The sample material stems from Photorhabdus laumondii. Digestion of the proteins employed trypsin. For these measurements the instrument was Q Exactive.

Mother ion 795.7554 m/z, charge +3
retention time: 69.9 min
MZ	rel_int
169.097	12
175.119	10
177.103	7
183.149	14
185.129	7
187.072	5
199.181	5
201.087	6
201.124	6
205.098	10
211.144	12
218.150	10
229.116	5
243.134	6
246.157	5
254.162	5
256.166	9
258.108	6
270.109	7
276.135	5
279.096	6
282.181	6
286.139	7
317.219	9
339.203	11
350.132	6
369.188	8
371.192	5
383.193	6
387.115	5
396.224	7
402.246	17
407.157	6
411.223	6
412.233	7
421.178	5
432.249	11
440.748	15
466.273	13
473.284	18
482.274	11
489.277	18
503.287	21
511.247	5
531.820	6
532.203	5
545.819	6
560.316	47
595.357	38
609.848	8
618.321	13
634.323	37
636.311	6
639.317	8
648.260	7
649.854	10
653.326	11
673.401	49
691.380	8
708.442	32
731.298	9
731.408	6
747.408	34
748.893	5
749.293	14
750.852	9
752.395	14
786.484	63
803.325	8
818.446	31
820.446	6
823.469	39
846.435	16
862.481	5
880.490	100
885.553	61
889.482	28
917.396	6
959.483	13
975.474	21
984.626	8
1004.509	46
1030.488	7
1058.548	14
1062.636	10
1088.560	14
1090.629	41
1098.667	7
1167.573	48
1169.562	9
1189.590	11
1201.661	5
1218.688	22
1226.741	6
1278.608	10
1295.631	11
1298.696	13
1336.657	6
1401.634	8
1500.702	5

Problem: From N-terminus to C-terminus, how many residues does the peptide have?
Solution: The peptide has 22 residues.

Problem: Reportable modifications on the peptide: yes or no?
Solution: None.

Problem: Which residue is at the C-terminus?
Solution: K, that is, lysine.

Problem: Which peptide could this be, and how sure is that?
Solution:
* RPDLIIDGPLQYDAAIMADVAK (confident)

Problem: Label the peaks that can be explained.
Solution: 183.149 [internal PL-CO] | 185.129 [internal AI] | 187.072 [internal DA] | 201.124 [y2-NH3] | 211.144 [internal PL] | 218.150 [y2] | 229.116 [internal DL] | 254.162 [b2] | 256.166 [internal AAI] | 258.108 [internal DAA] | 270.109 [internal DGP] | 279.096 [internal YD] | 286.139 [internal IDG] | 317.219 [y3] | 339.203 [internal PLQ] | 350.132 [internal YDA] | 369.188 [b3] | 371.192 [internal DAAI] | 383.193 [internal IDGP] | 396.224 [internal GPLQ] | 407.157 [internal QYD] | 421.178 [internal YDAA] | 432.249 [y4] | 440.748 [b8^2] | 482.274 [b4] | 489.277 [b9^2] | 503.287 [y5] | 545.819 [b10^2] | 595.357 [b5] | 609.848 [b11^2] | 634.323 [y6] | 639.317 [y12-H2O^2] | 691.380 [b12^2] | 708.442 [b6] | 747.408 [y7] | 748.893 [b13^2] | 818.446 [y8] | 823.469 [b7] | 862.481 [b8-H2O] | 880.490 [b8] | 889.482 [y9] | 1004.509 [y10] | 1062.636 [a10] | 1090.629 [b10] | 1167.573 [y11] | 1201.661 [b11-NH3] | 1218.688 [b11] | 1278.608 [y12-NH3] | 1295.631 [y12]
Likely interfering peptide: GFAGEDATPALEGANVVLISAGVAR, charge 3, m/z 795.75; its peaks: 175.119 [y1] | 205.098 [b2] | 246.157 [y2] | 276.135 [b3] | 402.246 [y4] | 473.284 [y5] | 560.316 [y6] | 648.260 [b7] | 673.401 [y7] | 786.484 [y8] | 885.553 [y9] | 917.396 [b10] | 984.626 [y10] | 1030.488 [b11] | 1098.667 [y11] | 1226.741 [y13] | 1401.634 [b15] | 1500.702 [b16]